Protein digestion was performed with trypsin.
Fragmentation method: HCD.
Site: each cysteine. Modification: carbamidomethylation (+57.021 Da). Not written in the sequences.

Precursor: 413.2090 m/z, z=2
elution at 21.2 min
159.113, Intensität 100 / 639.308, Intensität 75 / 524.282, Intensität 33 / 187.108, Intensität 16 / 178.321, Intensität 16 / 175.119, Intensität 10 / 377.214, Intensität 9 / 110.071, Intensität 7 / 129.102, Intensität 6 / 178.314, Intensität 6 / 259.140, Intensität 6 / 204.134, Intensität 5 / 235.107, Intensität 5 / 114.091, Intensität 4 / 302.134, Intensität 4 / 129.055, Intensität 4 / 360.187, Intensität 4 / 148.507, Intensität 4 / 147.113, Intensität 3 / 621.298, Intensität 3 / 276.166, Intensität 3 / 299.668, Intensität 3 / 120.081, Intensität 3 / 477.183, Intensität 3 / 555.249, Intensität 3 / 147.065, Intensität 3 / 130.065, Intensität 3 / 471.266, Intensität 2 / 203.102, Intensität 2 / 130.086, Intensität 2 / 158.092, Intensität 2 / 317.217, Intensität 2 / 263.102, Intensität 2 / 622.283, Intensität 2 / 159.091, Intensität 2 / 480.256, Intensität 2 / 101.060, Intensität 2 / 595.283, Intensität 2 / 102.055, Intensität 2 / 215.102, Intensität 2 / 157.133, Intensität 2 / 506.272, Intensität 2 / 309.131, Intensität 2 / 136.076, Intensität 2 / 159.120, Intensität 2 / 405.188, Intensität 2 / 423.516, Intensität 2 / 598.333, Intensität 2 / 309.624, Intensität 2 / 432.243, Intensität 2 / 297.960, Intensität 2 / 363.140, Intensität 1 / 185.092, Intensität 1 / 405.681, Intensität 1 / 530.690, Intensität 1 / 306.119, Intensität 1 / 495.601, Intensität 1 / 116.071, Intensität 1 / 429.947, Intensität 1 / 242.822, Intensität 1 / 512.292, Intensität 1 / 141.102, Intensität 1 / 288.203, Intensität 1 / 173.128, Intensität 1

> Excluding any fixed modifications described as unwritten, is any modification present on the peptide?
None to report.

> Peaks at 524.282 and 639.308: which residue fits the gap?
A difference of 115.026 is observed; it matches aspartate (D), residue mass 115.027.

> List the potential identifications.
1. SVDFTTR (confidence 0.99)

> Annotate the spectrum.
imm. F = 120.081; y1-NH3 = 158.092; a2 = 159.113; y1 = 175.119; TT-H2O internal = 185.092; b2 = 187.108; TT internal = 203.102; VD internal = 215.102; DF-CO internal = 235.107; y2-NH3 = 259.140; DF internal = 263.102; y2 = 276.166; b3 = 302.134; y3-NH3 = 360.187; y3 = 377.214; y4-H2O = 506.272; y4 = 524.282; y5-H2O = 621.298; y5-NH3 = 622.283; y5 = 639.308

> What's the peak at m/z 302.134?
mz=302.134; ion=b3; description=the first 3 residues (SVD), charge 1+